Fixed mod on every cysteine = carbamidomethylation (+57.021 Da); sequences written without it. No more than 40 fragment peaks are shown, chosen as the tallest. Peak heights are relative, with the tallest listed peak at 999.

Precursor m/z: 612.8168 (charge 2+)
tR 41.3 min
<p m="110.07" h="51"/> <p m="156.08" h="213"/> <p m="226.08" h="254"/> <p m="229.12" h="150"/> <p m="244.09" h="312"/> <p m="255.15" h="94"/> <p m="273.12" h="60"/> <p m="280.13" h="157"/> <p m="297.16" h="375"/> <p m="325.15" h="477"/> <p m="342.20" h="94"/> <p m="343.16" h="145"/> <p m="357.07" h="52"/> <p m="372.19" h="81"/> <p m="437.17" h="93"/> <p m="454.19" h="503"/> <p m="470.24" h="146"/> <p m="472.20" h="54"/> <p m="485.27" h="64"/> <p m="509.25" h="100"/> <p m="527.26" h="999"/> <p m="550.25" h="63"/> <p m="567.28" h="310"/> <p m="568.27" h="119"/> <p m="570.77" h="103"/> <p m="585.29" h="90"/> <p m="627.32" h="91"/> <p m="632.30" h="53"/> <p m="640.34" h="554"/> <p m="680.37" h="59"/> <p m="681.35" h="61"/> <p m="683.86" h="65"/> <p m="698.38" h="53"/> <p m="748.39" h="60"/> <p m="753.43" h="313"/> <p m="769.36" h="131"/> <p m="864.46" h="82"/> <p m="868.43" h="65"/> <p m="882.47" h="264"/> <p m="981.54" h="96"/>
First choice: ENVELLGSQVH - high
Molecular formula: C52H85N15O19
Precursor mass error: +3.6 ppm
Backbone bonds with an ion: 8 of 10
Protein match: Transmembrane protein 44 (TMEM44, Q2T9K0)
Position in protein: 452-462
Measured neutral mass: 1223.619 Da
Residues whose order the peaks leave open: E1-N2, S8-Q9
Peak assignments: H immonium at 110.07; y1 at 156.08; b2-H2O at 226.08; internal-VE at 229.12; b2 at 244.09; y2 at 255.15; internal-GSQ at 273.12; b3-H2O at 325.15; internal-VEL at 342.20; b3 at 343.16; internal-GSQV at 372.19; b4-H2O at 454.19; y4 at 470.24; b4 at 472.20; y5-H2O at 509.25; y5 at 527.26; b5-H2O at 567.28; b5 at 585.29; y6 at 640.34; b6-H2O at 680.37; b6-NH3 at 681.35; b6 at 698.38; y7 at 753.43; y8-H2O at 864.46; y8 at 882.47; y9 at 981.54

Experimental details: The analysed material came from Homo sapiens. Fragmented using HCD.